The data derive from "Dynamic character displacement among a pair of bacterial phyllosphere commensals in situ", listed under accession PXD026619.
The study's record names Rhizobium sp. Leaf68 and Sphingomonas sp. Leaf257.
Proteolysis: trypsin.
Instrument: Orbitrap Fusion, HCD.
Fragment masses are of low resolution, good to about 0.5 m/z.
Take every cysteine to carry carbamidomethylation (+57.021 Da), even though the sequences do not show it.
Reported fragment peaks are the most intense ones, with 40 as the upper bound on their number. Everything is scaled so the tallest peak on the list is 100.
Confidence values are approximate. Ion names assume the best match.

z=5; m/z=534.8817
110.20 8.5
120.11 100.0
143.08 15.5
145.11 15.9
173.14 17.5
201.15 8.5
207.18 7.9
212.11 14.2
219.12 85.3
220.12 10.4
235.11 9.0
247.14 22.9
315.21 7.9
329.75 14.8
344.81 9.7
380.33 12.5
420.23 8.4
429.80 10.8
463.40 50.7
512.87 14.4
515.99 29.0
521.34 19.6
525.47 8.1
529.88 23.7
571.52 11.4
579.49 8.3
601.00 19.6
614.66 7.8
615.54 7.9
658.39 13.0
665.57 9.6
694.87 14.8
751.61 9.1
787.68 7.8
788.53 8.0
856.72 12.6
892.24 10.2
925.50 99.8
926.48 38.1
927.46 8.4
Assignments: 521.34: y4; 658.39: y5 +H; 925.50: y8 +PAV; 463.40: y8++; 512.87: y9++ +V; 856.72: y15++; 892.24: y16++ +A; 694.87: y19+++ +SLV; 751.61: y21+++ +GI; 247.14: b2 +FV; 614.66: b12++; 219.12: a2; 571.52: y15+++ or b6-H2O; 110.20: immonium H; 120.11: immonium F; 926.48: y8 iso1
Best hit: FVATGISLVAHMANPHVPAVHMNTR (confidence 99%)
Mods: none; Elemental formula: C118H188N36O31S2; Backbone bonds with an ion: 10 of 24; Order not shown by the fragments: F1-V2, A3-T4, G5-I6, S7-V9, H11-M12, A13-H16, P18-V20, M22-R25